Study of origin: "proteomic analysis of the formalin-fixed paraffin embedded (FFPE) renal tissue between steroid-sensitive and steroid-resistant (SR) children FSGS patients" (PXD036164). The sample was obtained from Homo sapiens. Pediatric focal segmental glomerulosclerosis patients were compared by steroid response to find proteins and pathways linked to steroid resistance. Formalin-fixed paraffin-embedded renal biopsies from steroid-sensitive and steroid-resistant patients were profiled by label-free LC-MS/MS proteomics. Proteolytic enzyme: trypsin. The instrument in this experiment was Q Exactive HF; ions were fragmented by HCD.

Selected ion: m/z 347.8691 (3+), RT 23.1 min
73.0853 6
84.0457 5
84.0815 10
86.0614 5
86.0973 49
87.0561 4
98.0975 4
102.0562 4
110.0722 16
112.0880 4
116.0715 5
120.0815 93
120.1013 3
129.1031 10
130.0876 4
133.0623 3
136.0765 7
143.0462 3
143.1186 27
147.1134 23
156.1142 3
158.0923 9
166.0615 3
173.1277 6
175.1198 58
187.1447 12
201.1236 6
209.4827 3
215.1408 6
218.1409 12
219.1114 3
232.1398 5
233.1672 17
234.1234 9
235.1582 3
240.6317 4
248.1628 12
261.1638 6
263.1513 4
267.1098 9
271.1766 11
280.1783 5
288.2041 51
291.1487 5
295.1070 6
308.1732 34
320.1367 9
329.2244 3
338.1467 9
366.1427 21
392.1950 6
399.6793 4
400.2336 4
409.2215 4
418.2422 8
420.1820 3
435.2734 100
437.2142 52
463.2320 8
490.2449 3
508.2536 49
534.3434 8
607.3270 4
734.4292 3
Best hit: [+57.0215]-LHEAVFLR
Match probability: 50%
Also possible: LH[+57.0215]EAVFLR (confidence 20%)
Peaks accounted for, taking the likeliest candidate: imm. E-H2O 84.0457; imm. L/I 86.0973; imm. E 102.0562; imm. H 110.0722; imm. R-NH3 112.0880; imm. F 120.0815; a1+ 143.1186; y1-NH3+ 158.0923; y1+ 175.1198; y3++ 218.1409; b3++ 219.1114; int HE 267.1098; y2-NH3+ 271.1766; a2+ 280.1783; y2+ 288.2041; b2+ 308.1732; int HEA-H2O 320.1367; int HEA 338.1467; a3+ 409.2215; y3-NH3+ 418.2422; y3+ 435.2734; b3+ 437.2142; b4-H2O+ 490.2449; b4+ 508.2536; y4+ 534.3434; b5+ 607.3270; y6+ 734.4292